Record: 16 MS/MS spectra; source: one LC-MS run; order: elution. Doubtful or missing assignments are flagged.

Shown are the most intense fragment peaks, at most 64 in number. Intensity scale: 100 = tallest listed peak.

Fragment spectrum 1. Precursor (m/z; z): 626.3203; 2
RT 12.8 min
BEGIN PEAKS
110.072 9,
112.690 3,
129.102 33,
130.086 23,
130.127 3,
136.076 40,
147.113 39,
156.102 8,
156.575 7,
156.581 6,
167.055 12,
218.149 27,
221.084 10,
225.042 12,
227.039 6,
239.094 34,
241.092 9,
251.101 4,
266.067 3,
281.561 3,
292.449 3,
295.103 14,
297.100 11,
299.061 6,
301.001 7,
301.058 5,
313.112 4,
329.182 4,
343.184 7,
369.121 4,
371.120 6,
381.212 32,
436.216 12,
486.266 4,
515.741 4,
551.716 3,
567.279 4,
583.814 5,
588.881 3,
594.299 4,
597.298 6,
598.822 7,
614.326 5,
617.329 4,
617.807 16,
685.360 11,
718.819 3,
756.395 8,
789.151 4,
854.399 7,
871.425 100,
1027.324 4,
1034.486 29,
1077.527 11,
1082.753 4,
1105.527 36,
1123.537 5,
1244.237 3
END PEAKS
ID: RK[Lactyl]EQAADYAK (probable, 90%)
Molecular formula: C53H86N16O19; Precursor mass error: +0.4 ppm; Backbone bonds with an ion: 7 of 9; Order not fixed by the main ion series: R1-E3
Identified fragments:
- y1-H2O, 129.10
- y1-NH3, 130.09
- imm Y, 136.08
- y1, 147.11
- y2, 218.15
- b5^2, 343.18
- y3, 381.21
- b7^2, 436.22
- b3, 486.27
- y5, 567.28
- b4-NH3, 597.30
- b4, 614.33
- precursor-NH3^2, 617.81
- b5, 685.36
- b6, 756.40
- b7-NH3, 854.40
- b7, 871.43
- b8, 1034.49
- y9-H2O, 1077.53
- b9, 1105.53

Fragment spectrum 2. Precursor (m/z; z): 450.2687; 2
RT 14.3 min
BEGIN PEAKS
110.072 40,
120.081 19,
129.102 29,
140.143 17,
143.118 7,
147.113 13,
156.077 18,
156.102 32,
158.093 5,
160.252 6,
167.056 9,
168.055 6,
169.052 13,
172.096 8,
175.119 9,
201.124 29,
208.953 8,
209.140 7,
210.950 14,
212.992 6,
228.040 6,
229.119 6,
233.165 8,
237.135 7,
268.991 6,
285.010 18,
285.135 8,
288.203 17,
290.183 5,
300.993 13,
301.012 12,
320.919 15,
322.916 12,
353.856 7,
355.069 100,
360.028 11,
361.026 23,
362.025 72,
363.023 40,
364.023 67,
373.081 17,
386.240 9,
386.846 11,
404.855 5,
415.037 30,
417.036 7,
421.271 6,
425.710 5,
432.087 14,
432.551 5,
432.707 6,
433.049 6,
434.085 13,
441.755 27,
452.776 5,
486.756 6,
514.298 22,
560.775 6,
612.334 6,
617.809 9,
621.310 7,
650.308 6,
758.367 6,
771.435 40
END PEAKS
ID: KGK[Lactyl]PELR (possible, 40%)
Identified fragments:
- y1-NH3, 158.09
- y1, 175.12
- y2, 288.20
- b3, 386.24
- precursor-NH3^2, 441.76
- y4, 514.30
- b5, 612.33
- y6, 771.44

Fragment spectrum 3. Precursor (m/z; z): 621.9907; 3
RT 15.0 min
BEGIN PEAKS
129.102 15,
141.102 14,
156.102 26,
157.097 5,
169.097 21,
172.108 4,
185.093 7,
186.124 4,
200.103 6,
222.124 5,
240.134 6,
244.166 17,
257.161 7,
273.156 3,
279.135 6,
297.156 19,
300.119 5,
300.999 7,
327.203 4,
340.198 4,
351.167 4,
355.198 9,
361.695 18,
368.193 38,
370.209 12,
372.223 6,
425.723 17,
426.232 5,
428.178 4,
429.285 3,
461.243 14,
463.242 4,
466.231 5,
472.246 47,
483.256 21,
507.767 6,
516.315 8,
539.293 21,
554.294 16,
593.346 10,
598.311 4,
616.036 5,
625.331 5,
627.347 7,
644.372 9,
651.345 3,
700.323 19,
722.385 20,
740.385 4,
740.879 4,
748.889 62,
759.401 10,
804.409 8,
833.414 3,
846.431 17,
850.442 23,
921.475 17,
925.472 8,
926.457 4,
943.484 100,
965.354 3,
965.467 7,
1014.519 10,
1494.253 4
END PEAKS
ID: APAQPGK[Lactyl]QAPSDQSGKPK (unlikely, 30%)
Identified fragments:
- y1-H2O, 129.10
- a2, 141.10
- PS-CO internal, 157.10
- b2, 169.10
- AQ-CO internal, 172.11
- PS internal, 185.09
- GK internal, 186.12
- AQ internal, 200.10
- b3-H2O, 222.12
- b3, 240.13
- y2, 244.17
- SGK internal, 273.16
- PAQ internal, 297.16
- PSD internal, 300.12
- a4, 340.20
- b4-NH3, 351.17
- PGK[Lactyl] internal, 355.20
- b7^2, 361.70
- b4, 368.19
- SGKP internal, 370.21
- b8^2, 425.72
- PSDQ internal, 428.18
- y4, 429.29
- b9^2, 461.24
- y9-H2O^2, 463.24
- y9^2, 472.25
- QPGK[Lactyl] internal, 483.26
- y10^2, 507.77
- y5, 516.32
- PGK[Lactyl]QA internal, 554.29
- y17^3, 598.31
- y6-NH3, 627.35
- y6, 644.37
- PAQPGK[Lactyl] internal, 651.35
- b7, 722.39
- y14^2, 748.89
- y7, 759.40
- y15-NH3^2, 804.41
- b8-NH3, 833.41
- y8, 846.43
- b8, 850.44
- b9, 921.48
- y9-H2O, 925.47
- y9-NH3, 926.46
- y9, 943.48
- y10, 1014.52

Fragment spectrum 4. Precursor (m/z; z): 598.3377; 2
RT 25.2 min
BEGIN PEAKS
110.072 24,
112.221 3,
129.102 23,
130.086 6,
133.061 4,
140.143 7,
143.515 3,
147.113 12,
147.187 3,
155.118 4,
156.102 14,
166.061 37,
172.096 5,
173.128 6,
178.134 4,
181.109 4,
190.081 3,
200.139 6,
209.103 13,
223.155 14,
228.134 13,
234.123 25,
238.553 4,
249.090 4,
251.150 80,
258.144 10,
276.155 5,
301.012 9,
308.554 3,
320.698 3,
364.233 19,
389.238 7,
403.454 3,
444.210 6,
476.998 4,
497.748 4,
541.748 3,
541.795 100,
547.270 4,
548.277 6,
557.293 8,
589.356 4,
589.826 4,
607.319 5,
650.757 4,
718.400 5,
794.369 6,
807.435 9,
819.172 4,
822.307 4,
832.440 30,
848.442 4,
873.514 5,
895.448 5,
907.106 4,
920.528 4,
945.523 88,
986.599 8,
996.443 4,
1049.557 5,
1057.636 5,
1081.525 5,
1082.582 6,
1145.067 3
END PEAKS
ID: IHLNEK[Lactyl]IEK (probable, 90%)
Molecular formula: C53H90N14O17; Precursor mass error: +0.0 ppm; Backbone bonds with an ion: 8 of 8; Order not fixed by the main ion series: none
Identified fragments:
- imm H, 110.07
- y1-H2O, 129.10
- y1-NH3, 130.09
- y1, 147.11
- LN-CO internal, 200.14
- a2, 223.16
- LN internal, 228.13
- b2, 251.15
- y2-H2O, 258.14
- y2, 276.16
- b3, 364.23
- y3, 389.24
- NEK[Lactyl] internal, 444.21
- y8^2, 541.80
- LNEK[Lactyl] internal, 557.29
- y4, 589.36
- precursor-NH3^2, 589.83
- b5, 607.32
- y5, 718.40
- b6, 807.44
- y6, 832.44
- y7, 945.52
- b8, 1049.56
- y8, 1082.58

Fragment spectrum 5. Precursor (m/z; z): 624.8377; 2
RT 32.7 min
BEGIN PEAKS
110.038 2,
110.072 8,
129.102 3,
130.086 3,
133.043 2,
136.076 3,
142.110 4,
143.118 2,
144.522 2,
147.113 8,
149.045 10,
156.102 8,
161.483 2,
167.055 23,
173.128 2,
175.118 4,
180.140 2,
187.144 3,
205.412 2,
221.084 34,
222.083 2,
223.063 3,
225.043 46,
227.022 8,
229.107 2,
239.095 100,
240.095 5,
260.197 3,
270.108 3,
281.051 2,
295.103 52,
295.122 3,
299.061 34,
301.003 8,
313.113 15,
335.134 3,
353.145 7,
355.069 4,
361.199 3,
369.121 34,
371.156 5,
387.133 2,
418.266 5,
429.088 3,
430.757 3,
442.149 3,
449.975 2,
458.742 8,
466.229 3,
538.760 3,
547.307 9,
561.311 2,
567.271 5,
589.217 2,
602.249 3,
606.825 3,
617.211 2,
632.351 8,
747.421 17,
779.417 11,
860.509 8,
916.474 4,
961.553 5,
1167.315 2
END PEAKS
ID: EGTTLK[Lactyl]ESALK (possible, 40%)
Identified fragments:
- y1-H2O, 129.10
- y1-NH3, 130.09
- y1, 147.11
- y2, 260.20
- b3-H2O, 270.11
- b4-H2O, 371.16
- y4, 418.27
- y7^2, 430.76
- y5, 547.31
- y6, 747.42
- y7, 860.51
- y8, 961.55

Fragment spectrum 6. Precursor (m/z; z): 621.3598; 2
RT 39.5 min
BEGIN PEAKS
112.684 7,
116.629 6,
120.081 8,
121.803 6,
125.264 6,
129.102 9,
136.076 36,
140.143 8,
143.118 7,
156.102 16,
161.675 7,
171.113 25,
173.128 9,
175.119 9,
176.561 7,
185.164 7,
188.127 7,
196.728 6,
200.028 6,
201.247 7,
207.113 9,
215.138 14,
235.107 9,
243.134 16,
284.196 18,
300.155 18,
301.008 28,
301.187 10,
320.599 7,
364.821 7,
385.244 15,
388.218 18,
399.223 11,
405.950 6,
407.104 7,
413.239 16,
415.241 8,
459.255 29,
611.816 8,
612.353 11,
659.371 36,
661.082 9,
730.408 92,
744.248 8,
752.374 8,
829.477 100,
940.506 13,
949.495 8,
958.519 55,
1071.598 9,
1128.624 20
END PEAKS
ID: LGLEVAK[Lactyl]ASGPK (probable, 90%)
Molecular formula: C55H96N14O18; Precursor mass error: +1.9 ppm; Backbone bonds with an ion: 9 of 11; Protein: Serine hydroxymethyltransferase (LOC113211977, A0A6J1T3Y4); Order not fixed by the main ion series: G10-K12
Identified fragments:
- y1-H2O, 129.10
- a2, 143.12
- b2, 171.11
- LE-CO internal, 215.14
- LE internal, 243.13
- b3, 284.20
- GLE internal, 300.16
- y3, 301.19
- a4, 385.24
- y4, 388.22
- GLEV internal, 399.22
- b4, 413.24
- y8^2, 415.24
- y5, 459.26
- precursor-H2O^2, 612.35
- y6, 659.37
- y7, 730.41
- y8, 829.48
- y9-H2O, 940.51
- y9, 958.52
- y10, 1071.60
- y11, 1128.62

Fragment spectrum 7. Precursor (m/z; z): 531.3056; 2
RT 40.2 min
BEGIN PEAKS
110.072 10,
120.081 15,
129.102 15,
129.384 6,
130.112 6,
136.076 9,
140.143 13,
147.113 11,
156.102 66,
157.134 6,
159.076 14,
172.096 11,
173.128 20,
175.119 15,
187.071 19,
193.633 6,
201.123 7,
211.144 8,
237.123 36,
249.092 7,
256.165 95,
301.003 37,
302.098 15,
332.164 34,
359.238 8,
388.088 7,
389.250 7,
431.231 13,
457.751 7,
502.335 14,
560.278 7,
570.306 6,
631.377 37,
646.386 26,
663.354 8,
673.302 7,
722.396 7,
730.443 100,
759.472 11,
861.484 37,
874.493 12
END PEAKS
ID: K[Lactyl]MVEIITR (probable, 90%)
Molecular formula: C46H84N12O14S; Precursor mass error: +1.5 ppm; Backbone bonds with an ion: 6 of 7; Protein: Small ribosomal subunit protein eS1 (LOC113210575, A0A6J1SU74); Order not fixed by the main ion series: I6-T7
Identified fragments:
- a1, 173.13
- y1, 175.12
- b2, 332.16
- y3, 389.25
- b3, 431.23
- y4, 502.34
- b4, 560.28
- y5, 631.38
- y6, 730.44
- y7, 861.48

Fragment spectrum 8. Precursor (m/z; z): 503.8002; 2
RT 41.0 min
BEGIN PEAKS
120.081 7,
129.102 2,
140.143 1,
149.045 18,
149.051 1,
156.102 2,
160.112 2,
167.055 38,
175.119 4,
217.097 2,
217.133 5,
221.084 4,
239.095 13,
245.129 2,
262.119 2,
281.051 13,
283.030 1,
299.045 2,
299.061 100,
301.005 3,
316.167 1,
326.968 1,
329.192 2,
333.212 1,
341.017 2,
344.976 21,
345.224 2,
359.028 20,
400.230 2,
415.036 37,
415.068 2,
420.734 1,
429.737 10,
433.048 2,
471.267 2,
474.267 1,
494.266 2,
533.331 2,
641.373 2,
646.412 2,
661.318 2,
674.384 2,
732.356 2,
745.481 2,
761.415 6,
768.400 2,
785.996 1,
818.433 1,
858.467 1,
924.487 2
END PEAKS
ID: FNVLK[Lactyl]VSK (possible, 40%)
Identified fragments:
- imm F, 120.08
- y1-H2O, 129.10
- b2, 262.12
- y3, 333.21
- b4, 474.27
- y4, 533.33
- y5, 646.41
- b5, 674.38
- y6, 745.48

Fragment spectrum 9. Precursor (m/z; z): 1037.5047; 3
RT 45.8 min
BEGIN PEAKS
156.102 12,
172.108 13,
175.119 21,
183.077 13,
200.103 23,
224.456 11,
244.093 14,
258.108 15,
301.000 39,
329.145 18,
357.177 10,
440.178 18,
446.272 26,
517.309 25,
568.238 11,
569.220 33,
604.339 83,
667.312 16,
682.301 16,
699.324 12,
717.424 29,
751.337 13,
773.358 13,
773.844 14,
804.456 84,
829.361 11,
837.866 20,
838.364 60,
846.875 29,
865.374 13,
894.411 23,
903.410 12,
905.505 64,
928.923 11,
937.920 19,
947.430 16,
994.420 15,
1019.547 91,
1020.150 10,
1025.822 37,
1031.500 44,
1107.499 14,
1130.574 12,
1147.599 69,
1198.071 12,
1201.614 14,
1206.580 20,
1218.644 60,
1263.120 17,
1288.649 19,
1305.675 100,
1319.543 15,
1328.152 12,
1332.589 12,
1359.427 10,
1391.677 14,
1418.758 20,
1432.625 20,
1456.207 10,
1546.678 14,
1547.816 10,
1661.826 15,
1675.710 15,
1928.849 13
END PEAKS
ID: QAEQELGDAHEQLNELSAQNTSISAAK[Lactyl]R (probable, 90%)
Molecular formula: C127H208N40O51; Precursor mass error: +0.3 ppm; Backbone bonds with an ion: 18 of 27; Order not fixed by the main ion series: Q1-A2, Q4-E5, G7-L13, A26-K27
Identified fragments:
- a2, 172.11
- y1, 175.12
- b2-NH3, 183.08
- b2, 200.10
- NE internal, 244.09
- EQ internal, 258.11
- b3, 329.15
- LNE internal, 357.18
- b4-NH3, 440.18
- y3, 446.27
- y4, 517.31
- b5-H2O, 568.24
- b5-NH3, 569.22
- y5, 604.34
- b6-NH3, 682.30
- b6, 699.32
- y6, 717.42
- b14-H2O^2, 773.36
- b14-NH3^2, 773.84
- y7, 804.46
- b15-H2O^2, 837.87
- b15-NH3^2, 838.36
- b15^2, 846.88
- b16-H2O^2, 894.41
- b16^2, 903.41
- y8, 905.51
- b17-H2O^2, 937.92
- y9, 1019.55
- precursor-H2O^3, 1031.50
- y10-NH3, 1130.57
- y10, 1147.60
- y22-NH3^2, 1198.07
- y11-NH3, 1201.61
- y22^2, 1206.58
- y11, 1218.64
- y23^2, 1263.12
- y12-NH3, 1288.65
- y12, 1305.68
- b12-NH3, 1319.54
- y25^2, 1391.68
- y13, 1418.76
- b13-NH3, 1432.63
- y26^2, 1456.21
- b14-NH3, 1546.68
- y14, 1547.82
- y15, 1661.83
- b15-NH3, 1675.71

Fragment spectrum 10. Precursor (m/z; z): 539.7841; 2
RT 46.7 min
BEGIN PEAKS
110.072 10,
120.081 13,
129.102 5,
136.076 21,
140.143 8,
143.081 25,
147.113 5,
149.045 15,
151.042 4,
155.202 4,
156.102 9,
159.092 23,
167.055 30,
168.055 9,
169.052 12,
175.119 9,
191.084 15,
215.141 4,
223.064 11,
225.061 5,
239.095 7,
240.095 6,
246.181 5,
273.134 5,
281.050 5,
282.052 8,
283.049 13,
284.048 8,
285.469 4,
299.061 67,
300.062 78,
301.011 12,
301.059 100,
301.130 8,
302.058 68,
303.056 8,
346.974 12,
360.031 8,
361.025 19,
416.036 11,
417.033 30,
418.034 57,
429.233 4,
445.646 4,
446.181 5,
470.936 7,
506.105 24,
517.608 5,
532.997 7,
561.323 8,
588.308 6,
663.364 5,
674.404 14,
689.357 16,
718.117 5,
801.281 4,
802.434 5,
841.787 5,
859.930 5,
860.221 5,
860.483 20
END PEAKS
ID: SMWLK[Lactyl]DVK (possible, 40%)
Identified fragments:
- y1-H2O, 129.10
- y1, 147.11
- imm W, 159.09
- a2, 191.08
- y2, 246.18
- y4, 561.32
- y5, 674.40
- y6, 860.48

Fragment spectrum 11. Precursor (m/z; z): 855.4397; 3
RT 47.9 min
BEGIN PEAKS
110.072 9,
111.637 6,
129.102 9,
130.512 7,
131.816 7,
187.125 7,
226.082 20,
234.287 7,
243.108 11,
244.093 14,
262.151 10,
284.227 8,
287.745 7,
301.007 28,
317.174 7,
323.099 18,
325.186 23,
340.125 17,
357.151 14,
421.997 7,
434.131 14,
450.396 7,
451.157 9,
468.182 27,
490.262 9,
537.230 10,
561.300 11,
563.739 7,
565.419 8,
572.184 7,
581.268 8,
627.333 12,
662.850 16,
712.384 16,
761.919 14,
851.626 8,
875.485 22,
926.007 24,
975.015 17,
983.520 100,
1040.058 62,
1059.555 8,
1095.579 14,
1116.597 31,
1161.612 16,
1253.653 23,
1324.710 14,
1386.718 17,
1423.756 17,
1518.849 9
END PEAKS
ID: ENNQIDTNLVVAHGANLK[Lactyl]AVESR (likely, 80%)
Identified fragments:
- imm H, 110.07
- b2-H2O, 226.08
- NQ internal, 243.11
- b2, 244.09
- y2, 262.15
- b3-H2O, 340.13
- NNQ internal, 357.15
- b4-H2O, 468.18
- y4, 490.26
- y5, 561.30
- b5-H2O, 581.27
- y11^2, 627.33
- y12^2, 662.85
- y13^2, 712.38
- y14^2, 761.92
- y16^2, 875.49
- y17^2, 926.01
- y18-NH3^2, 975.02
- y18^2, 983.52
- y19^2, 1040.06
- y20-NH3^2, 1095.58
- y10, 1116.60
- y11, 1253.65
- y13, 1423.76

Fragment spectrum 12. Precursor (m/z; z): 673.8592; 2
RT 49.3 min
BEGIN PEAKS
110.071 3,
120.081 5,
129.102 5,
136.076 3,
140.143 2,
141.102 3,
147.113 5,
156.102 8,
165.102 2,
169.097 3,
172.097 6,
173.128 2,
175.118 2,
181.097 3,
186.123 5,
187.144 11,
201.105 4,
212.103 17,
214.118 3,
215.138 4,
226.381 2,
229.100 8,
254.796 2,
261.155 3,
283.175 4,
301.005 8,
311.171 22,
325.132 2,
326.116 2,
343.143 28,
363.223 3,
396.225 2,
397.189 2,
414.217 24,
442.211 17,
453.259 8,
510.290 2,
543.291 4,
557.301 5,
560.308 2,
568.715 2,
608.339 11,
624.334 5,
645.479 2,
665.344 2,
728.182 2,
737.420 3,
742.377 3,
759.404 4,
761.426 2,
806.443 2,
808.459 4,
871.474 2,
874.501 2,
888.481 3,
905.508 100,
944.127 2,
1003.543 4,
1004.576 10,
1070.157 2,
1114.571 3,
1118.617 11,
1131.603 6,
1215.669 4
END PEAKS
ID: MPNVPTLNFK[Carboxymethyl]K (likely, 70%)
Identified fragments:
- imm F, 120.08
- y1-H2O, 129.10
- y1, 147.11
- NV-CO internal, 186.12
- TL-CO internal, 187.14
- a2, 201.11
- PN internal, 212.10
- NV internal, 214.12
- TL internal, 215.14
- b2, 229.10
- PNV internal, 311.17
- b3-H2O, 325.13
- b3-NH3, 326.12
- b3, 343.14
- a4, 414.22
- b4, 442.21
- y7^2, 453.26
- y10^2, 608.34
- precursor-NH3^2, 665.34
- PTLNFK[Carboxymethyl] internal, 759.40
- y6, 808.46
- y7-NH3, 888.48
- y7, 905.51
- y8, 1004.58
- y9, 1118.62
- y10, 1215.67

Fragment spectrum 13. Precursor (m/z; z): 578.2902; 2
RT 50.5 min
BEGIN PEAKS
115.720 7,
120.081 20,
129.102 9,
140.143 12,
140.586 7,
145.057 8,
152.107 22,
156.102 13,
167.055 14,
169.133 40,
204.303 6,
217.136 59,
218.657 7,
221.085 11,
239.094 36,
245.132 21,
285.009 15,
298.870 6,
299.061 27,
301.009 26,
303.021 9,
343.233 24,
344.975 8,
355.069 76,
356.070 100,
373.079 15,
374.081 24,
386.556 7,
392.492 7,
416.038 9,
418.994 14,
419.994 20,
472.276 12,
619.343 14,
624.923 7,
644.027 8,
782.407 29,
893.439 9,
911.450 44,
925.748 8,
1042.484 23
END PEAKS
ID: FPEYK[Lactyl]NASK (unlikely, 35%)
Identified fragments:
- imm F, 120.08
- y1-H2O, 129.10
- a2, 217.14
- b2, 245.13
- y5, 619.34
- y6, 782.41
- y7-H2O, 893.44
- y7, 911.45

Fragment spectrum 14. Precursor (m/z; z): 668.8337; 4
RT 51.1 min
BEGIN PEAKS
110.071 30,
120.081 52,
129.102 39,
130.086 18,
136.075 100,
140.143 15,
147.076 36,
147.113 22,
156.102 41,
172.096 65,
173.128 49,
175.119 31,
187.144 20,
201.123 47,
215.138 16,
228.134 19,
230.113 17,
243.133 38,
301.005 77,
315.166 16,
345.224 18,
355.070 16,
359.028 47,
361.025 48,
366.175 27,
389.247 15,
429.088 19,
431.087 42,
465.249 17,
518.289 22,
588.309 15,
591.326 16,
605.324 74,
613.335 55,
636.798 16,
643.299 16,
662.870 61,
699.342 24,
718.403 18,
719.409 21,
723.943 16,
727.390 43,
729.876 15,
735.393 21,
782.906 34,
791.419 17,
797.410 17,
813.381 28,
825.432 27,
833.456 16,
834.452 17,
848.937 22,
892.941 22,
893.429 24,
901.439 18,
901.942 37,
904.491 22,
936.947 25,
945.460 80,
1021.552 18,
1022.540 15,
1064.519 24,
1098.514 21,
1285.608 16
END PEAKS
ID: VEHVFSNYDQEVSSILFHHK[Lactyl]GK (likely, 80%)
Identified fragments:
- imm H, 110.07
- imm F, 120.08
- y1-H2O, 129.10
- y1-NH3, 130.09
- imm Y, 136.08
- y1, 147.11
- a2, 201.12
- b3, 366.18
- y10^2, 613.34
- y11^2, 662.87
- b6, 699.34
- y12^2, 727.39
- y13-NH3^2, 782.91
- y13^2, 791.42
- b7, 813.38
- y6, 825.43
- y14^2, 848.94

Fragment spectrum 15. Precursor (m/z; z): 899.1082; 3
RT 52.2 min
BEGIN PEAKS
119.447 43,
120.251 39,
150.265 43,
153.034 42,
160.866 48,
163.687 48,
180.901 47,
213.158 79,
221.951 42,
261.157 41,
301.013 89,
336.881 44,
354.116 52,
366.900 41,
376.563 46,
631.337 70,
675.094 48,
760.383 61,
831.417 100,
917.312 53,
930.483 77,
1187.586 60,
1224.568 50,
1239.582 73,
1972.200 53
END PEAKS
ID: SSSGK[hydroxyisobutyryl]TFQTIN[Deamidated]PATGEAVAEIQEGGK at M+1 (unlikely, 30%); SSSGK[hydroxyisobutyryl]TFQ[Deamidated]TINPATGEAVAEIQEGGK at M+1 (unlikely, 10%)
Identified fragments (best match):
- y3, 261.16
- y6, 631.34
- y7, 760.38
- y8, 831.42
- y9, 930.48
- y12, 1187.59

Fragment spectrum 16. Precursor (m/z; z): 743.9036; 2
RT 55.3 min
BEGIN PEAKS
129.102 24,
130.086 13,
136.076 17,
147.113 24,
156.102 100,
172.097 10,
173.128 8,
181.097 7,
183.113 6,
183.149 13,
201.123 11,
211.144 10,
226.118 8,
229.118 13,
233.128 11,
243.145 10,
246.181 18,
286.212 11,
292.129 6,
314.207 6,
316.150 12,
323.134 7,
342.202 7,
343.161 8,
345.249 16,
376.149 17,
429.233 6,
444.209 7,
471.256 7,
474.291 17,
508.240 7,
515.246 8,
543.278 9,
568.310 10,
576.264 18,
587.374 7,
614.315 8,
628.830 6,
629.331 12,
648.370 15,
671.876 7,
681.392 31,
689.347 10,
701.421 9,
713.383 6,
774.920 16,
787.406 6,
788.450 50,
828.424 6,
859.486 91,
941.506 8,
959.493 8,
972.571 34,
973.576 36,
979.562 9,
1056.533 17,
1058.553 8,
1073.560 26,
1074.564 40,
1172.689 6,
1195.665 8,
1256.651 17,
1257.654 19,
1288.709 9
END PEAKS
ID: DLTSKGFSFEKVK at M+1 (unlikely, 30%); KEQEAVK[hydroxyisobutyryl]LEAQK (unlikely, 15%)
More than one sequence is compatible with the scan.
Identified fragments (best match):
- y1-H2O, 129.10
- y1-NH3, 130.09
- y1, 147.11
- a2, 201.12
- b2, 229.12
- y2, 246.18
- y8^2, 471.26
- y8, 941.51

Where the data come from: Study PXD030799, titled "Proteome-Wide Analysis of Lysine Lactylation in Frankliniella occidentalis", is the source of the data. The sample material stems from Frankliniella sp. BIOUG14947-G11. Sample details: material: whole insect; extract: anti-lactyllysine immunoaffinity enrichment. Enzyme used for proteolysis: trypsin. Mass spectrometer: Q Exactive HF. Fragmentation method: HCD.